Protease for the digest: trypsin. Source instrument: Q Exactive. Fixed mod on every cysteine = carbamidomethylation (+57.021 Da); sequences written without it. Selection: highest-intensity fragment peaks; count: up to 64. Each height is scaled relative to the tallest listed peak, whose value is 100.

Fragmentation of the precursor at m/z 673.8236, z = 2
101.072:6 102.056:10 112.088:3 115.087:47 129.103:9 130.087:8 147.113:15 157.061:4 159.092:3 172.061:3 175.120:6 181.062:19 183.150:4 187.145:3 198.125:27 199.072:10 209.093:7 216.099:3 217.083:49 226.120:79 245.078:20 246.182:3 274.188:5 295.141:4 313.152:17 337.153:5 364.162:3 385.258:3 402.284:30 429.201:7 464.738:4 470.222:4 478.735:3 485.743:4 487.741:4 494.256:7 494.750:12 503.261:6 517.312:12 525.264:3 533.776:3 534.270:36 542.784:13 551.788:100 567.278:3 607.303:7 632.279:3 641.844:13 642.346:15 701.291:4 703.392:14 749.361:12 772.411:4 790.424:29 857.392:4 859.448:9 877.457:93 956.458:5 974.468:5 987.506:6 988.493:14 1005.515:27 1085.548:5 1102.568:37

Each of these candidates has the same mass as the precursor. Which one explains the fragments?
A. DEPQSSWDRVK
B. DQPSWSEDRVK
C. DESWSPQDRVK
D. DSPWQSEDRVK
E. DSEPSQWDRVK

Chosen: A (DEPQSSWDRVK). The b and y ion matches total 12 for A, 5 for B, 7 for C, 5 for D and 5 for E.

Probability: 0.99
Interpreted peaks: 101.072: immonium Q, 102.056: immonium E, 112.088: immonium R-NH3, 129.103: y1-H2O, 130.087: y1-NH3, 147.113: y1, 159.092: immonium W, 198.125: internal PQ-CO, 216.099: internal QS, 217.083: a2, 226.120: internal PQ, 245.078: b2, 246.182: y2, 295.141: internal PQS-H2O, 313.152: internal PQS, 385.258: y3-NH3, 402.284: y3, 494.256: y8-H2O 2+, 494.750: y8-NH3 2+, 503.261: y8 2+, 517.312: y4, 542.784: y9-H2O 2+, 551.788: y9 2+, 607.303: y10-H2O 2+, 701.291: internal PQSSWD, 703.392: y5, 772.411: y6-H2O, 790.424: y6, 859.448: y7-H2O, 877.457: y7, 987.506: y8-H2O, 988.493: y8-NH3, 1005.515: y8, 1085.548: y9-NH3, 1102.568: y9